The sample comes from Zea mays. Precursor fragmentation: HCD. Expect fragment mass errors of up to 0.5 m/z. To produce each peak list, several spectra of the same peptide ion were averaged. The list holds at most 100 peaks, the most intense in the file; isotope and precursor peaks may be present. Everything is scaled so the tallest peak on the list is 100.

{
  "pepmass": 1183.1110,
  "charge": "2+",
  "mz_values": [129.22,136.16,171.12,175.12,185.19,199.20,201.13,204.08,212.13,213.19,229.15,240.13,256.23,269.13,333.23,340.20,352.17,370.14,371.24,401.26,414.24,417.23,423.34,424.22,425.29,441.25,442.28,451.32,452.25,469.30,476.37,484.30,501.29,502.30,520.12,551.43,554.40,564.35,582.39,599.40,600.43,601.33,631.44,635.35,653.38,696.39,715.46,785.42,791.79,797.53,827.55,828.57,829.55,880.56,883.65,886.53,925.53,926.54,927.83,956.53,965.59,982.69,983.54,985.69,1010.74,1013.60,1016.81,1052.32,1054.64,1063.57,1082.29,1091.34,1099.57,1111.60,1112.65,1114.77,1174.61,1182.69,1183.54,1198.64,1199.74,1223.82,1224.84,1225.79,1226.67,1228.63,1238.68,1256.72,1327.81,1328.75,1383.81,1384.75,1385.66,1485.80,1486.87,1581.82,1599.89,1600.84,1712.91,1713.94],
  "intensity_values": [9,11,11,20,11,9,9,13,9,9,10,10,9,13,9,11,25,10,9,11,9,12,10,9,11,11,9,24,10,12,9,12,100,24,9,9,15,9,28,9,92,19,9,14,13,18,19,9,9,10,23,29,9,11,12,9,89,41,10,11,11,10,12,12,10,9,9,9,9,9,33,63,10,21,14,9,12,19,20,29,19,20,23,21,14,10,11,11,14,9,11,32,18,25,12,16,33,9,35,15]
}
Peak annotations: {"175.12": "y1 +R", "333.23": "y3 +GT", "501.29": "y5 +PA", "600.43": "y6 +V", "715.46": "y7 +D", "828.57": "y8 +I", "925.53": "y9 +P", "1111.60": "y10 +W", "1198.64": "y11 +S", "1327.81": "y12 +E", "1384.75": "y13 +G", "1485.80": "y14 +T", "1599.89": "y15 +N", "1712.91": "y16 +L", "985.69": "y19^2 +GTV", "1091.34": "y22^2 +PGG", "185.19": "b2 +AL", "554.40": "b7", "653.38": "b8 +V", "880.56": "b10 +LN", "484.30": "y5-NH3", "582.39": "y6-H2O", "1581.82": "y15-H2O", "1082.29": "y22-H2O^2", "635.35": "b8-H2O", "425.29": "a6", "502.30": "y5 M+1", "601.33": "y6 M+1", "829.55": "y8 M+1", "926.54": "y9 M+1", "1112.65": "y10 M+1", "1199.74": "y11 M+1", "1328.75": "y12 M+1", "1385.66": "y13 M+1", "1486.87": "y14 M+1", "1600.84": "y15 M+1", "1713.94": "y16 M+1"}
Interpretation: ALPGGGTVLNTGESWPIDVPAGTR [99%]
Modified residues: none
Molecular formula: C104H165N29O34
Matched intensity: 57%